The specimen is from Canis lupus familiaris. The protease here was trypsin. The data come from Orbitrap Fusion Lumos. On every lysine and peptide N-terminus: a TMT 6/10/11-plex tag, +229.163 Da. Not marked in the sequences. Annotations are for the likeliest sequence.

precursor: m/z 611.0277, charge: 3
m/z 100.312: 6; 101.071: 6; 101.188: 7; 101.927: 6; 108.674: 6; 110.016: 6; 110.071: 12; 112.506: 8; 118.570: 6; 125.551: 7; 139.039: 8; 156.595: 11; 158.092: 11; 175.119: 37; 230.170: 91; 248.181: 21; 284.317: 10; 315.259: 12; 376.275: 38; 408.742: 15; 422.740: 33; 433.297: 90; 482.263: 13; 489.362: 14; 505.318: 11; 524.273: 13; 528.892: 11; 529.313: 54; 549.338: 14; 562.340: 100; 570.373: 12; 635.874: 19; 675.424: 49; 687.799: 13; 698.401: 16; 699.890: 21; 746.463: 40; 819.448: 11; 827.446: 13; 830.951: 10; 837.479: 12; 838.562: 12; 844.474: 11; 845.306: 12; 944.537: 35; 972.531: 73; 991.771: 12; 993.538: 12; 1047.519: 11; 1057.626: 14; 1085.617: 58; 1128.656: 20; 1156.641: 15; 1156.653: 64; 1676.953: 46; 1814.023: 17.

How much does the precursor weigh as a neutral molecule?
Applying (m/z − 1.00728) × 3 yields 1830.061 Da.

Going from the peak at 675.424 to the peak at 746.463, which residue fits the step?
The gap equals 71.039 and corresponds to alanine (A), which has a residue mass of 71.037.

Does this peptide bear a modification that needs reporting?
None.

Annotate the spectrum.
376.275	y1
433.297	y2
562.340	y3
675.424	y4
746.463	y5
844.474	b5
422.740	b5^2
972.531	b6
1085.617	b7
1156.653	b8
699.890	b10^2
698.401	b4-17
827.446	b5-17
944.537	a6
1057.626	a7
1128.656	a8
101.071	imm(Q)
230.170	intact tag

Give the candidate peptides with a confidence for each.
SRLEEQLALEGK [99%]